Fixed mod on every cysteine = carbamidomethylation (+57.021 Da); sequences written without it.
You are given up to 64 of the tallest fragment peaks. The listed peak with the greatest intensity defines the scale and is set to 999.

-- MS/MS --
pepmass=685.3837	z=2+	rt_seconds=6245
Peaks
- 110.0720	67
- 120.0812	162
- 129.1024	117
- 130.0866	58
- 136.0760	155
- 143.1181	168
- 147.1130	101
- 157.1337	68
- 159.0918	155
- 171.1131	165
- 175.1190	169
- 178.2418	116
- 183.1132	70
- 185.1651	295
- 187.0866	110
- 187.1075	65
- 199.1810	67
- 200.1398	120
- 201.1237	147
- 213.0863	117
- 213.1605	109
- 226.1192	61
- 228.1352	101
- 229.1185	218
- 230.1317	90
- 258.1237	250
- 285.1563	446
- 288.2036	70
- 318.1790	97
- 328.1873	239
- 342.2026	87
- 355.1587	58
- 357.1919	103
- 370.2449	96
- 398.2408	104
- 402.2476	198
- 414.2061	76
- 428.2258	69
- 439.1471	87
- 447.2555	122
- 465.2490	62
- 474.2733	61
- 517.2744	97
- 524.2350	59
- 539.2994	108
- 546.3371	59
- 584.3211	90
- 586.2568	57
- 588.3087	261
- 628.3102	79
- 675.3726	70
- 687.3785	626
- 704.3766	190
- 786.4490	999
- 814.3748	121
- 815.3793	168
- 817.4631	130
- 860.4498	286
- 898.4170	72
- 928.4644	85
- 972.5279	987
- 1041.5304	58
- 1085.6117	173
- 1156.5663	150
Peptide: GLNLWVVADNLR
Confidence: secure
Alternatives: n/a
Protein: Aspartate-semialdehyde dehydrogenase (asd, Q2RJK9)
Position in protein: 304-315
Taxon: Moorella thermoacetica
Measured neutral mass: 1368.753 Da
Specificity: one end was not made by the enzyme
Order taken from the database: G1-L2
Labelled peaks: a2 (143.1181), immonium W (159.0918), b2 (171.1131), y1 (175.1190), internal LN-CO (200.1398), internal LN (228.1352), b3 (285.1563), y2 (288.2036), a4 (370.2449), b4 (398.2408), y3 (402.2476), y4 (517.2744), b5 (584.3211), y5 (588.3087), y6 (687.3785), y7 (786.4490), y8 (972.5279), y9 (1085.6117)

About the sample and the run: This sample is of Moorella thermoacetica ATCC 39073 origin. Sample details: strain: ATCC 39073. Proteolysis: trypsin. Data were collected with HCD fragmentation on Orbitrap Fusion Lumos.